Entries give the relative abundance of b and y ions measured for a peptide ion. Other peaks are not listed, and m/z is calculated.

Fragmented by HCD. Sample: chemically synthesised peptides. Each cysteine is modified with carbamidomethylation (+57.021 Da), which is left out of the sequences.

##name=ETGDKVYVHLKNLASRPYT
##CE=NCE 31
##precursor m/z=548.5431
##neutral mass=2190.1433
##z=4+
peak_mz | intensity | Ion
:-: | :-: | :-:
1049.574 | 4 | y9
921.479 | 7 | y8
830.962 | 5 | y14++
807.436 | 8 | y7
793.373 | 2 | b7
781.428 | 7 | y13++
749.407 | 2 | b13++
699.896 | 7 | y12++
694.352 | 45 | y6
692.865 | 4 | b12++
691.369 | 9 | b18+++
688.041 | 12 | y18+++
650.362 | 22 | y11++
635.843 | 1 | b11++
635.351 | 4 | y16+++
630.309 | 2 | b6
623.315 | 100 | y5
604.664 | 2 | b16+++
597.009 | 5 | y15+++
581.833 | 11 | y10++
571.796 | 2 | b10++
536.283 | 6 | y4
521.288 | 2 | y13+++
515.254 | 4 | b9++
499.940 | 1 | b13+++
466.933 | 1 | y12+++
433.910 | 7 | y11+++
404.222 | 2 | y7++
380.182 | 5 | y3
231.098 | 5 | b2
120.066 | 18 | y1

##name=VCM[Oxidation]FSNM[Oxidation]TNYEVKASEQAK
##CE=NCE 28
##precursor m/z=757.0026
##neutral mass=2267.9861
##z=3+
peak_mz | intensity | Ion
:-: | :-: | :-:
1005.451 | 45 | y17++
931.933 | 45 | y16++
860.484 | 5 | y8
858.399 | 40 | y15++
814.883 | 20 | y14++
761.415 | 10 | y7
757.861 | 100 | y13++
684.344 | 15 | y12++
633.320 | 15 | y6
407.142 | 15 | b3
260.106 | 35 | b2

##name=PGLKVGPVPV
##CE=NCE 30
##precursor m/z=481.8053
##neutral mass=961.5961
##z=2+
peak_mz | intensity | Ion
:-: | :-: | :-:
865.551 | 4 | y9
808.529 | 2 | y8
748.472 | 54 | b8
695.445 | 2 | y7
649.403 | 3 | b7
552.350 | 2 | b6
495.329 | 4 | b5
423.266 | 4 | b9++
396.261 | 10 | b4
374.739 | 3 | b8++
325.205 | 1 | b7++
268.166 | 4 | b3
215.139 | 100 | y2
155.081 | 3 | b2

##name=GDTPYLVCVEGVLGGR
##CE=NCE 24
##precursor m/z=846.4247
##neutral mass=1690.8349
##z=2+
peak_mz | intensity | Ion
:-: | :-: | :-:
1418.746 | 11 | y13
1403.688 | 3 | b13
1321.693 | 10 | y12
1290.604 | 2 | b12
1158.630 | 19 | y11
1134.514 | 4 | b10
1045.546 | 47 | y10
1005.471 | 7 | b9
946.477 | 86 | y9
906.403 | 8 | b8
786.447 | 30 | y8
760.401 | 18 | y14++
746.372 | 19 | b7
709.877 | 100 | y13++
687.378 | 28 | y7
647.304 | 10 | b6
558.336 | 15 | y6
534.219 | 4 | b5
501.314 | 2 | y5
402.246 | 11 | y4
371.156 | 2 | b4
289.162 | 15 | y3
274.103 | 5 | b3
232.140 | 2 | y2

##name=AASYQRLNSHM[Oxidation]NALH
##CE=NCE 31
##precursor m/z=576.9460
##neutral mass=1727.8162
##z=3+
peak_mz | intensity | Ion
:-: | :-: | :-:
1128.554 | 1 | b10
991.496 | 5 | b9
904.464 | 6 | b8
829.397 | 11 | y14++
825.367 | 2 | y7
793.878 | 52 | y13++
790.421 | 2 | b7
787.381 | 18 | b14++
750.362 | 14 | y12++
738.335 | 5 | y6
730.839 | 32 | b13++
695.320 | 18 | b12++
677.337 | 2 | b6
668.831 | 11 | y11++
638.299 | 5 | b11++
604.801 | 5 | y10++
601.276 | 11 | y5
564.781 | 7 | b10++
526.751 | 1 | y9++
454.241 | 6 | y4
413.187 | 5 | y7++
369.671 | 6 | y6++
340.198 | 2 | y3
269.161 | 8 | y2
230.114 | 8 | b3
156.077 | 100 | y1
143.081 | 28 | b2